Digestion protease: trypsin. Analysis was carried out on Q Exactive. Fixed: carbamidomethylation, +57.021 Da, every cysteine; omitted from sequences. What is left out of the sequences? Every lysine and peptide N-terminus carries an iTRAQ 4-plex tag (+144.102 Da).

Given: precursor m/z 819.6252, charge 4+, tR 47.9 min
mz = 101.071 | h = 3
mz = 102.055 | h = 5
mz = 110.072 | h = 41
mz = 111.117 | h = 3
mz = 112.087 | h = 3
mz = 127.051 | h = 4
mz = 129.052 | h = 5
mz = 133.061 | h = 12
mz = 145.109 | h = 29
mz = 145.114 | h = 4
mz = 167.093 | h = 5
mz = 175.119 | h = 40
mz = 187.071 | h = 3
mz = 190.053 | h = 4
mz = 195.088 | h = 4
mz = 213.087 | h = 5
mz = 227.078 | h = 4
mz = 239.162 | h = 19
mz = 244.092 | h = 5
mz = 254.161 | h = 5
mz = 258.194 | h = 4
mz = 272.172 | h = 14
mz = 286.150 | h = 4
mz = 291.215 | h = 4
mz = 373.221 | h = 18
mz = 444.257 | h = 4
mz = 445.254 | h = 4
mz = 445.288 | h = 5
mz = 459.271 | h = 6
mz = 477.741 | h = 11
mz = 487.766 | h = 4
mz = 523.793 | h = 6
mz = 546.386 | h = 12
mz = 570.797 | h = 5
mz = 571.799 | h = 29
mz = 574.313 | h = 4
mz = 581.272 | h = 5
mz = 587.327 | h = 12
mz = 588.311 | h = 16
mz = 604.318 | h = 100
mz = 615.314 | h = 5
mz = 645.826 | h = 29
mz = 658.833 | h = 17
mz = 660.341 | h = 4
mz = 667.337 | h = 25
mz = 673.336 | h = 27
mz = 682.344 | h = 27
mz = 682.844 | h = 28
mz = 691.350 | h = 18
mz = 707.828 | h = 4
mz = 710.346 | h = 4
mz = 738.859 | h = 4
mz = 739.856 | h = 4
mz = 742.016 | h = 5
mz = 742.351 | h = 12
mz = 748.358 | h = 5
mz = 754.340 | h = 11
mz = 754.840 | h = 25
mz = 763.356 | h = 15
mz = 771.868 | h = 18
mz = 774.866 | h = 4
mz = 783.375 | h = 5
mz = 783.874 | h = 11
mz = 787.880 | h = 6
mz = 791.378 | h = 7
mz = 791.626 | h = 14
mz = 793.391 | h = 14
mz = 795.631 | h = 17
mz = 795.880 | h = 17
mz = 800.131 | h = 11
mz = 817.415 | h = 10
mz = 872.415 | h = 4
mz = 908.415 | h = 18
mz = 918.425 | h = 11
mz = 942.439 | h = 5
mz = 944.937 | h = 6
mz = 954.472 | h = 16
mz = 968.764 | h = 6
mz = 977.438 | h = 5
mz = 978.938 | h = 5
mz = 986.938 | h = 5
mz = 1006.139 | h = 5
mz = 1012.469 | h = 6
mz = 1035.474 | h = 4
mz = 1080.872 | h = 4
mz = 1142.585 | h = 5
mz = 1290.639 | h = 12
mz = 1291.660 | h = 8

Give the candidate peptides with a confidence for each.
IDASKNEEDEGHSNSS[+79.9663]PRHTEAAAAQR [0.85] / IDASKNEEDEGHS[+79.9663]NSSPRHTEAAAAQR [0.05] / IDASKNEEDEGHSNS[+79.9663]SPRHTEAAAAQR [0.05]

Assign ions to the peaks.
Imm-Q 101.07 | Imm-E 102.06 | Imm-H 110.07 | Imm-R-NH3 112.09 | intact tag 145.11 | y1 175.12 | b1 258.19 | y2-NH3 286.15 | b2 373.22 | b3 444.26 | y4 445.25 | b6^2+ 459.27 | y9^2+ 477.74 | b7^2+ 523.79 | y6 587.33 | b8^2+ 588.31 | y11^2+ 604.32 | b9^2+ 645.83 | y13-H3PO4^2+ 682.34 | y13-H3PO4^2+ iso1 682.84 | b10^2+ 710.35 | b11^2+ 738.86 | y8 817.42 | b15-H2O^2+ 942.44 | y9 954.47 | b9 1290.64

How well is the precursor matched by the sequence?
The mass error is -3.9 ppm, as the calculated m/z is 819.6284.

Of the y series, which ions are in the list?
y1, y4, y6, y8, y9 and y11.